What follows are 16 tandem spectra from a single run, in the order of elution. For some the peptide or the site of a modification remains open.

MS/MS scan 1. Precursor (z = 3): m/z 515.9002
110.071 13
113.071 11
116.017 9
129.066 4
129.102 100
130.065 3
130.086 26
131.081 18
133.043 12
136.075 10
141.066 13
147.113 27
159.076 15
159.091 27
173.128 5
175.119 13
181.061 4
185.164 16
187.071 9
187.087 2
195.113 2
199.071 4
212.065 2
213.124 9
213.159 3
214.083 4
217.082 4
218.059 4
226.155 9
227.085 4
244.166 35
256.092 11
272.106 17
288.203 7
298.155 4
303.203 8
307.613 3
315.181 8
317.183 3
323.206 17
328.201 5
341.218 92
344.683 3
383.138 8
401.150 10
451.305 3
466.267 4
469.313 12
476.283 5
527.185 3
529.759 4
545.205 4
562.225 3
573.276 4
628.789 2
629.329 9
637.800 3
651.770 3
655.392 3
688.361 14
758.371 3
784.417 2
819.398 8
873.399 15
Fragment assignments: 147.113 [y1 +K], 244.166 [y2 +P], 341.218 [y3 +P], 469.313 [y4 +K], 655.392 [y5 +W], 328.201 [y5++], 529.759 [y9++], 573.276 [y10++ +S], 637.800 [y11++ +E], 272.106 [b2 +C[+39.9949]K], 401.150 [b3 +E], 545.205 [b5 +SG], 651.770 [b11++], 129.102 [y1-H2O], 130.086 [y1-NH3], 226.155 [y2-H2O], 323.206 [y3-H2O], 451.305 [y4-H2O], 628.789 [y11-H2O++], 383.138 [b3-H2O], 527.185 [b5-H2O], 116.017 [a1], 159.076 [internal GE-CO], 187.071 [internal GE], 195.113 [internal PP], 199.071 [internal ES-H2O], 217.082 [internal ES], 218.059 [internal GC[+57.0215]], 315.181 [internal WK], 133.043 [immonium C(cam)], 159.091 [immonium W]
Peptide candidates:
1) C[+39.9949]KESGC[+57.0215]GEWKPPK | 75%
2) something else | 25%
Measured neutral mass: 1544.679 Da

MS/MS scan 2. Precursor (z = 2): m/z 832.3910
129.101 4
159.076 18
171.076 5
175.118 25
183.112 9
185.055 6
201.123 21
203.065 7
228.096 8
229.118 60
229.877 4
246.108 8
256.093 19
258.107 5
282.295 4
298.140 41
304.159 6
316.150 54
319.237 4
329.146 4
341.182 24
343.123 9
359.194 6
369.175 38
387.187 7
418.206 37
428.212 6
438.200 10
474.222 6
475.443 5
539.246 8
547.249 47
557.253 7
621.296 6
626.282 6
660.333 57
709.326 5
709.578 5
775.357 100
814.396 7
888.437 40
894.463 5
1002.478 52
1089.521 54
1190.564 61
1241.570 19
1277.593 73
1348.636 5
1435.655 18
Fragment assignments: 175.118 [y1 +R], 304.159 [y2 +E], 418.206 [y3 +N], 547.249 [y4 +E], 660.333 [y5 +L], 775.357 [y6 +D], 888.437 [y7 +L], 1002.478 [y8 +N], 1089.521 [y9 +S], 1190.564 [y10 +T], 1277.593 [y11 +S], 1348.636 [y12 +A], 1435.655 [y13 +S], 229.118 [b2 +LN[+0.9840]], 316.150 [b3 +S], 387.187 [b4 +A], 474.222 [b5 +S], 709.326 [y13-H2O++], 298.140 [b3-H2O], 369.175 [b4-H2O], 557.253 [b6-H2O], 201.123 [a2], 359.194 [a4], 159.076 [internal SA], 185.055 [internal N[+0.9840]S-H2O], 203.065 [internal N[+0.9840]S], 228.096 [internal SAS-H2O], 246.108 [internal SAS]
Peptide candidates:
1) LN[+0.9840]SASTSNLDLENER | 95%
Calculated monoisotopic mass: 1662.7697 Da
Precursor error: -1.3 ppm
Share of listed intensity explained: 84%
Protein: Tropomyosin (TRIADDRAFT_51860, B3RL32)
Measured neutral mass: 1662.767 Da
Order taken from the database: L1-N2

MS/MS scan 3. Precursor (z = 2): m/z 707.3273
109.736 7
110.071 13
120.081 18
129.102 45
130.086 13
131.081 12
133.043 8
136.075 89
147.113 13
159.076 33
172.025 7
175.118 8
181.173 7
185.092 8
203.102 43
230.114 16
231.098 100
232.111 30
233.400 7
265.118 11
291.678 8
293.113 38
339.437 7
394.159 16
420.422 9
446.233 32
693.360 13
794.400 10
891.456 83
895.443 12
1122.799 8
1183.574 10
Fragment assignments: 147.113 [y1 +K], 693.360 [y6], 794.400 [y7 +T], 891.456 [y8 +P], 446.233 [y8++], 1183.574 [y10 +YE], 231.098 [b2 +TE], 394.159 [b3 +Y], 129.102 [y1-H2O], 130.086 [y1-NH3], 203.102 [a2], 265.118 [internal EY-CO], 293.113 [internal EY], 120.081 [immonium F], 136.075 [immonium Y]
Peptide candidates:
1) TEYEPTN[+0.9840]GFNIK | 85%
2) TEYEPTNGFN[+0.9840]IK | 10%
Positional isomers that this scan does not fully resolve.
Calculated monoisotopic mass: 1412.6460 Da
Precursor error: -4.2 ppm
Share of listed intensity explained: 73%
Protein: Uncharacterized protein (TRIADDRAFT_60766, B3S8W4)
Measured neutral mass: 1412.640 Da
Order taken from the database: T1-E2, N7-I11

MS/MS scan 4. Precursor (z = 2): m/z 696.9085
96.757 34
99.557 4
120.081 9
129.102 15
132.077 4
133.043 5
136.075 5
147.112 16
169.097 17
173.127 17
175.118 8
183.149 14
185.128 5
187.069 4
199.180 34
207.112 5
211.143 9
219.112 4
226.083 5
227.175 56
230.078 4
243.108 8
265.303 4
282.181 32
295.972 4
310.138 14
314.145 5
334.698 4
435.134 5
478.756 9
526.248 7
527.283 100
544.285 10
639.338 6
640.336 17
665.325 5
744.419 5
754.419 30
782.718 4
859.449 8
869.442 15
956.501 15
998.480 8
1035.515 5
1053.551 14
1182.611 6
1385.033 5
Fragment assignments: 147.112 [y1 +K], 744.419 [y7], 859.449 [y8 +N[+0.9840]], 956.501 [y9 +P], 478.756 [y9++], 1053.551 [y10 +P], 527.283 [y10++], 227.175 [b2 +II], 129.102 [y1-H2O], 199.180 [a2], 183.149 [internal IP-CO], 211.143 [internal IP], 310.138 [internal PPN[+0.9840]]
Peptide candidates:
1) IIIPPN[+0.9840]SVQSPVK | 98%
Calculated monoisotopic mass: 1391.8024 Da
Precursor error: +0.0 ppm
Share of listed intensity explained: 50%
Protein: Death domain-containing protein (TRIADDRAFT_24276, B3RVS2)
Measured neutral mass: 1391.802 Da
Order taken from the database: S7-V12

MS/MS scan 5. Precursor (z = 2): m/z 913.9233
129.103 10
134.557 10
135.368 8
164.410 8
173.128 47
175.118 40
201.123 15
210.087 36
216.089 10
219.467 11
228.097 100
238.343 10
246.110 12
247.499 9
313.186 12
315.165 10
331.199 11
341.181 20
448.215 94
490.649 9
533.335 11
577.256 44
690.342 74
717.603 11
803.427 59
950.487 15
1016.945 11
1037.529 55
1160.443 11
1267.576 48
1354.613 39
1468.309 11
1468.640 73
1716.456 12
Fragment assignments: 175.118 [y1 +R], 448.215 [y4 +SAD], 577.256 [y5 +E], 690.342 [y6 +L], 803.427 [y7 +I], 950.487 [y8 +F], 1037.529 [y9 +S], 1267.576 [y11 +N[+0.9840]D], 1354.613 [y12 +S], 1468.640 [y13 +N], 246.110 [b3 +ASS], 228.097 [b3-H2O], 341.181 [b4-H2O], 173.128 [internal SL-CO], 201.123 [internal SL], 315.165 [internal SLN]
Peptide candidates:
1) ASSLNSN[+0.9840]DSFILESADR | 95%
Calculated monoisotopic mass: 1825.8330 Da
Precursor error: -0.5 ppm
Share of listed intensity explained: 78%
Protein: HP domain-containing protein (TRIADDRAFT_54421, B3RRZ6)
Measured neutral mass: 1825.832 Da
Order taken from the database: A1-S3, N7-D8, S14-D16

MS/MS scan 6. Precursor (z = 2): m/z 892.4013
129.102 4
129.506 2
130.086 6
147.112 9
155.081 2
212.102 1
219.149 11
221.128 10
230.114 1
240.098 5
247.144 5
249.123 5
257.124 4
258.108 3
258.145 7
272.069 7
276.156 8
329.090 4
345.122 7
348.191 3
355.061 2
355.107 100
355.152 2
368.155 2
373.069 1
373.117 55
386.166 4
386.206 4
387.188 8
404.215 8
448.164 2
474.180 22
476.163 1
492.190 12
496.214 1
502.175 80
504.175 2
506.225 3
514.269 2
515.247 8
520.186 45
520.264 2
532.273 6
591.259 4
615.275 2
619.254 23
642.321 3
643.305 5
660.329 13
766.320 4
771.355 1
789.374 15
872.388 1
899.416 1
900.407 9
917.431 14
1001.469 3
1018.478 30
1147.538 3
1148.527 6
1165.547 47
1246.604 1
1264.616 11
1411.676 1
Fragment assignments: 147.112 [y1 +K], 276.156 [y2 +E], 404.215 [y3 +Q], 532.273 [y4 +Q], 660.329 [y5 +Q], 789.374 [y6 +E], 917.431 [y7 +Q], 1018.478 [y8 +T], 1165.547 [y9 +F], 1264.616 [y10 +V], 1411.676 [y11 +F], 272.069 [b3 +C[+39.9949]GA], 373.117 [b4 +T], 520.186 [b5 +F], 619.254 [b6 +V], 766.320 [b7 +F], 129.102 [y1-H2O], 130.086 [y1-NH3], 258.145 [y2-H2O], 386.206 [y3-H2O], 387.188 [y3-NH3], 515.247 [y4-NH3], 642.321 [y5-H2O], 643.305 [y5-NH3], 771.355 [y6-H2O], 899.416 [y7-H2O], 900.407 [y7-NH3], 1147.538 [y9-H2O], 1148.527 [y9-NH3], 1246.604 [y10-H2O], 355.107 [b4-H2O], 502.175 [b5-H2O], 345.122 [a4], 492.190 [a5], 591.259 [a6], 212.102 [internal TQ-H2O], 219.149 [internal FV-CO], 221.128 [internal TF-CO], 230.114 [internal TQ], 240.098 [internal QE-H2O], 247.144 [internal FV], 249.123 [internal TF], 257.124 [internal QQ], 258.108 [internal QE], 348.191 [internal TFV], 368.155 [internal QEQ-H2O], 386.166 [internal QEQ], 506.225 [internal FTQE]
Peptide candidates:
1) C[+39.9949]GATFVFTQEQQQEK | 70%
2) something else | 30%
Measured neutral mass: 1782.788 Da

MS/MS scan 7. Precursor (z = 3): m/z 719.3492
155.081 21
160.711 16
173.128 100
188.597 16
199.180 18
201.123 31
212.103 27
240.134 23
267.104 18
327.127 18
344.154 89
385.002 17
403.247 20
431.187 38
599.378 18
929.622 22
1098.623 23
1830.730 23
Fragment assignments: 344.154 [y3 +PNN], 431.187 [y4 +S], 201.123 [b2 +SL], 327.127 [y3-NH3], 173.128 [a2], 212.103 [internal PN]
Peptide candidates:
1) SLYDTNTIGGVQIYAQSPNN isolated at M+1 | 60%
2) something else | 40%
Measured neutral mass: 2155.026 Da (M+1 peak)

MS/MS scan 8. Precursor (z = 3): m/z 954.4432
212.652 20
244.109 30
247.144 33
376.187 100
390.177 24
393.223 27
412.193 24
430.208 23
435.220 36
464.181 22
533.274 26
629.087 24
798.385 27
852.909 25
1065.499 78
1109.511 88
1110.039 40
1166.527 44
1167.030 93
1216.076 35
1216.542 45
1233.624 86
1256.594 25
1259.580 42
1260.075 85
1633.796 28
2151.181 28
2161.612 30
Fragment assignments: 435.220 [y5], 1065.499 [y19++], 1166.527 [y21++ +DS], 1216.076 [y22++ +V], 1259.580 [y23++ +S], 430.208 [b4], 852.909 [y16-H2O++], 412.193 [b4-H2O], 1167.030 [y21++ isotope], 1260.075 [y23++ isotope]
Peptide candidates:
1) VGWSVDSPYFQLGEDKYSYGFGSSGK isolated at M+1 | 60%
2) something else | 40%
Measured neutral mass: 2860.308 Da (M+1 peak)

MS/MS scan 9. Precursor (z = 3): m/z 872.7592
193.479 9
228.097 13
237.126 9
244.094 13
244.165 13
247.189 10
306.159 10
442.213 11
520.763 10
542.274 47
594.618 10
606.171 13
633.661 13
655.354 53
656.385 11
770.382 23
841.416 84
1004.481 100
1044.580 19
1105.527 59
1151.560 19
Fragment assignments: 542.274 [y4], 770.382 [y6 +DI], 1105.527 [y9 +TYA], 655.354 [b6], 841.416 [b8 +GE], 1004.481 [b9 +Y], 1151.560 [b10 +F], 244.094 [internal GGE]
Peptide candidates:
1) RLEQAGGEYFTGSLTYADIGFYR isolated at M+2 | 90%
Calculated monoisotopic mass: 2613.2500 Da
Share of listed intensity explained: 72%
Protein: glutathione transferase (TRIADDRAFT_30702, B3S7H9)
Measured neutral mass: 2615.256 Da (M+2 peak)
Order taken from the database: R1-G6, G7-E8, T11-L14, T15-A17, D18-I19, G20-R23

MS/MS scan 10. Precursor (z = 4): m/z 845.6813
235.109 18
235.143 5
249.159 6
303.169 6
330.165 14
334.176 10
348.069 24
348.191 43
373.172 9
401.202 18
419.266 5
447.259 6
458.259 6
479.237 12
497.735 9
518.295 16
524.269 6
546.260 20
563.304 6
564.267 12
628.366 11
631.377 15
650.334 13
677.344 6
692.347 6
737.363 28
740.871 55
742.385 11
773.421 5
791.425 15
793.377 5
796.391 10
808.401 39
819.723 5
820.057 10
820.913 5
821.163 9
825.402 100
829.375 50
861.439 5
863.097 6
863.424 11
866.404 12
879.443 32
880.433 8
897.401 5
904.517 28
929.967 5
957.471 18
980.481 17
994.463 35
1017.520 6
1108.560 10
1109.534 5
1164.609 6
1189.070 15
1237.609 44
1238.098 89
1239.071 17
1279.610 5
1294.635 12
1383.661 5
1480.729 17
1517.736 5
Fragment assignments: 829.375 [y6], 957.471 [y7 +K], 479.237 [y7++], 1383.661 [y11], 692.347 [y11++], 1480.729 [y12 +P], 740.871 [y12++], 861.439 [y14++ +LQ], 929.967 [y15++ +H], 1189.070 [y19++], 1237.609 [y20++ +P], 825.402 [y20+++], 863.097 [y21+++ +L], 628.366 [b6], 791.425 [b7 +Y], 904.517 [b8 +L], 796.391 [y13-NH3++], 773.421 [b7-H2O], 330.165 [internal SEL], 348.191 [internal LAY], 401.202 [internal SELA], 458.259 [internal KSEL], 524.269 [internal PPLTD], 863.424 [y21+++ isotope]
Peptide candidates:
1) VKSELAYLPPYEEHLQPPLTDKPC[+57.0215]RPNW isolated at M+2 | 90%
Calculated monoisotopic mass: 3376.6914 Da
Share of listed intensity explained: 47%
Protein: Dipeptidase (TRIADDRAFT_63860, B3RVF6)
Measured neutral mass: 3378.696 Da (M+2 peak)
Order taken from the database: V1-A6, P10-E13, L15-Q16, P18-D21, P23-W28

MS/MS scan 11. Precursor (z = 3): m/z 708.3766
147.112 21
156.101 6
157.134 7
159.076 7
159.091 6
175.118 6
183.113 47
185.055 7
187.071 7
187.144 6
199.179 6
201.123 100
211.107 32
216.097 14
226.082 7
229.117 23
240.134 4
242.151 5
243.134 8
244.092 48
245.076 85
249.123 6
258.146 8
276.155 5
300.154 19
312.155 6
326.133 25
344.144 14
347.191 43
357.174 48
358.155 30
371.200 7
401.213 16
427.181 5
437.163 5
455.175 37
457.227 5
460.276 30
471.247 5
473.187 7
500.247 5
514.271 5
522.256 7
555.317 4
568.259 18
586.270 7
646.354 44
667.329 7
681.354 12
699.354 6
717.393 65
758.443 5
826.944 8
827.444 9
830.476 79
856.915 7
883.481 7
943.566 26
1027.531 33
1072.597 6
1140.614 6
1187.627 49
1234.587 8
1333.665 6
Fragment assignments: 175.118 [y1 +R], 401.213 [y3 +PE], 1027.531 [y8], 514.271 [y8++], 1140.614 [y9 +L], 699.354 [y11++ +QE], 826.944 [y14++ +AAI], 883.481 [y15++ +I], 245.076 [b2 +N[+0.9840]E], 471.247 [b4 +LI], 457.227 [y7-NH3++], 159.091 [immonium W], 827.444 [y14++ isotope]
Peptide candidates:
1) N[+0.9840]ELIAAIQELPQWSKPER | 80%
2) NELIAAIQELPQWSKPER isolated at M+1 | 5%
3) something else | 15%
Either deamidation, or the instrument picked a heavier isotope.
Protein: Aldehyde dehydrogenase (TRIADDRAFT_59449, B3S5R6)
Measured neutral mass: 2122.108 Da

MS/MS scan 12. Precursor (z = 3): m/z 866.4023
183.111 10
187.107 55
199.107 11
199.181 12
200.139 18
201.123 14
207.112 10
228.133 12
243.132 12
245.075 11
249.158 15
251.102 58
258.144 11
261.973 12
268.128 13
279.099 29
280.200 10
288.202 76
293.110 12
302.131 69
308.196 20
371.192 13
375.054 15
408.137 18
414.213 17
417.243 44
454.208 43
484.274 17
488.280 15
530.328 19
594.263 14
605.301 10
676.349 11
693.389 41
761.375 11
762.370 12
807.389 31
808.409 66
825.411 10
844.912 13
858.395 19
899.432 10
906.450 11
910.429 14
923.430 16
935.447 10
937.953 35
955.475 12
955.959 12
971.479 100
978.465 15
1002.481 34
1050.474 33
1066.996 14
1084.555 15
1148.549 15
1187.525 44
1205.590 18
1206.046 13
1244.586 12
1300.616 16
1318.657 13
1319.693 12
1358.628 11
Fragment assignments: 288.202 [y2 +LR], 417.243 [y3 +E], 530.328 [y4 +I], 693.389 [y5 +Y], 808.409 [y6 +D], 971.479 [y7 +Y], 1084.555 [y8 +I], 1244.586 [y9 +C[+57.0215]], 1358.628 [y10 +N], 207.112 [a2], 371.192 [internal GLEA]
Peptide candidates:
1) FSPTSYGLEAN[+0.9840]ANC[+57.0215]IYDYIELR | 55%
2) FSPTSYGLEANANC[+57.0215]IYDYIELR isolated at M+1 | 30%
3) something else | 15%
Either deamidation, or the instrument picked a heavier isotope.
Protein: Cubilin (TRIADDRAFT_53561, B3RPJ1)
Measured neutral mass: 2596.185 Da

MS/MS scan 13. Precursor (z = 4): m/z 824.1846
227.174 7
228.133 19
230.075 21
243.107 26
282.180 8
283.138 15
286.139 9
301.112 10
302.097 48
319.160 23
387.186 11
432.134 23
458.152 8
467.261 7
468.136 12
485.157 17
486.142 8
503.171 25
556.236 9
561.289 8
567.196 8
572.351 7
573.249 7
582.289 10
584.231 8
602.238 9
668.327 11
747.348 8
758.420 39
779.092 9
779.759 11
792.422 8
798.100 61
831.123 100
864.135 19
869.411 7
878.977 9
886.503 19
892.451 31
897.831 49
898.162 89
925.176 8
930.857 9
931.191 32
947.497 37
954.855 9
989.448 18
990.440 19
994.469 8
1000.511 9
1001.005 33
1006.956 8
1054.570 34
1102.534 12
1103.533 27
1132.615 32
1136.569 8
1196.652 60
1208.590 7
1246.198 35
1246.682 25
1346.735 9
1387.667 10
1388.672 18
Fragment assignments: 572.351 [y5], 758.420 [y7 +GE], 886.503 [y8 +K], 878.977 [y17++], 947.497 [y18++ +H], 1054.570 [y20++ +TL], 1132.615 [y22++ +GV], 779.092 [y23+++ +A], 1196.652 [y24++ +G], 798.100 [y24+++], 1246.198 [y25++ +V], 831.123 [y25+++], 864.135 [y26+++ +V], 897.831 [y27+++ +T], 930.857 [y28+++ +V], 432.134 [b4], 503.171 [b5 +A], 602.238 [b6 +V], 485.157 [b5-H2O], 486.142 [b5-NH3], 584.231 [b6-H2O], 228.133 [internal IN], 230.075 [internal DN], 286.139 [internal DAV], 301.112 [internal NDA], 387.186 [internal DAVT], 898.162 [y27+++ isotope], 931.191 [y28+++ isotope]
Peptide candidates:
1) SDNDAVTVVGAGVTLHEAISAANTLKGEGINIR isolated at M+1 | 90%
Calculated monoisotopic mass: 3291.7059 Da
Share of listed intensity explained: 62%
Protein: Transketolase (TRIADDRAFT_37809, B3S0U4)
Measured neutral mass: 3292.709 Da (M+1 peak)
Order taken from the database: S1-D4, G12-V13, T14-L15, E17-L25, G27-E28, G29-R33

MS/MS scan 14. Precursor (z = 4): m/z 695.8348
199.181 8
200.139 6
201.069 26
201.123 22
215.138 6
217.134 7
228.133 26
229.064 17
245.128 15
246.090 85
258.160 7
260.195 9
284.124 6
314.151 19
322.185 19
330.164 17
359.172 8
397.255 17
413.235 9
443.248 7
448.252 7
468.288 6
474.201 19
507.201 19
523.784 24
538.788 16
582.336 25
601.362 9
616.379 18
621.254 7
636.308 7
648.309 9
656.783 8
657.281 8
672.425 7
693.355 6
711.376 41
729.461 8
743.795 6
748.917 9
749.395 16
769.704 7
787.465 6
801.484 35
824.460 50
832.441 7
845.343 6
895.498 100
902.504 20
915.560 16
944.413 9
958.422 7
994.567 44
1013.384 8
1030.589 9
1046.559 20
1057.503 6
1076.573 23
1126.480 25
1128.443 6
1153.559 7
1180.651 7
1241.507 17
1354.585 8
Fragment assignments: 260.195 [y2 +LK], 397.255 [y3 +H], 468.288 [y4 +A], 582.336 [y5 +N], 711.376 [y6 +E], 824.460 [y7 +L], 895.498 [y8 +A], 448.252 [y8++], 994.567 [y9 +V], 1180.651 [y10 +W], 1153.559 [y20++], 246.090 [b2 +MN], 359.172 [b3 +L], 474.201 [b4 +D], 743.795 [b13++], 229.064 [b2-NH3], 200.139 [internal NL-CO], 217.134 [internal PF-CO], 228.133 [internal NL], 245.128 [internal PF], 322.185 [internal AHL], 413.235 [internal VALE]
Peptide candidates:
1) MNLDPFEGHSDQDLWVALENAHLK isolated at M+1 | 99%
Calculated monoisotopic mass: 2778.3072 Da
Share of listed intensity explained: 50%
Protein: Multidrug resistance-associated protein 1 (TRIADDRAFT_50946, B3S9B6)
Measured neutral mass: 2779.310 Da (M+1 peak)
Order taken from the database: M1-N2, P5-D13, L23-K24

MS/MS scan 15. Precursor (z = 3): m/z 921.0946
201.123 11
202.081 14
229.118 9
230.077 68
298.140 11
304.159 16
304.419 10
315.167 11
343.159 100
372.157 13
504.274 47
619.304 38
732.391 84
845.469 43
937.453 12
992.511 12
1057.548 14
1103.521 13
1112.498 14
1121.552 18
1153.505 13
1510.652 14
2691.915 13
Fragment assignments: 304.159 [y2 +ER], 504.274 [y4 +SI], 619.304 [y5 +D], 732.391 [y6 +L], 845.469 [y7 +I], 992.511 [y8 +M[+15.9949]], 1121.552 [y9 +E], 1153.505 [y20++], 230.077 [b2 +ND], 343.159 [b3 +I], 937.453 [b8], 1057.548 [y9-CH4SO], 1103.521 [y9-H2O], 202.081 [a2], 315.167 [a3], 201.123 [internal SI], 229.118 [internal DI]
Peptide candidates:
1) NDILC[+57.0215]AIHTN[+0.9840]GDDSIEM[+15.9949]ILDSIER | 90%
Calculated monoisotopic mass: 2760.2582 Da
Precursor error: +1.4 ppm
Share of listed intensity explained: 87%
Protein: Amidohydrolase 3 domain-containing protein (TRIADDRAFT_62053, B3SCP8)
Measured neutral mass: 2760.262 Da
Order taken from the database: N1-D2, C5-H8, T9-I15, S21-I22, E23-R24

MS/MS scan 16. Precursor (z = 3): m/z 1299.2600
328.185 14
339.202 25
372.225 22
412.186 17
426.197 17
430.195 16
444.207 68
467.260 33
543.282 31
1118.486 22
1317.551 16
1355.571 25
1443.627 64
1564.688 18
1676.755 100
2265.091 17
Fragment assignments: 372.225 [y4], 1355.571 [y11], 1443.627 [y24++], 1676.755 [y28++], 444.207 [b4], 543.282 [b5 +V], 426.197 [b4-H2O], 328.185 [internal IDV], 339.202 [internal PQL], 467.260 [internal PQLQ]
Peptide candidates:
1) SQIDVPQLQPLDVLMNIEC[+57.0215]C[+57.0215]SVC[+57.0215]HTDFYC[+57.0215]PAGK isolated at M+1 | 60%
2) something else | 40%
Measured neutral mass: 3894.758 Da (M+1 peak)

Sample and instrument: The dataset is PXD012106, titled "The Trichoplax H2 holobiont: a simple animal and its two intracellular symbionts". Sample origin: Trichoplax sp. H2. Experimental condition: material: whole animals. Proteolytic enzyme: trypsin. Acquisition details: instrument Q Exactive, fragmentation HCD.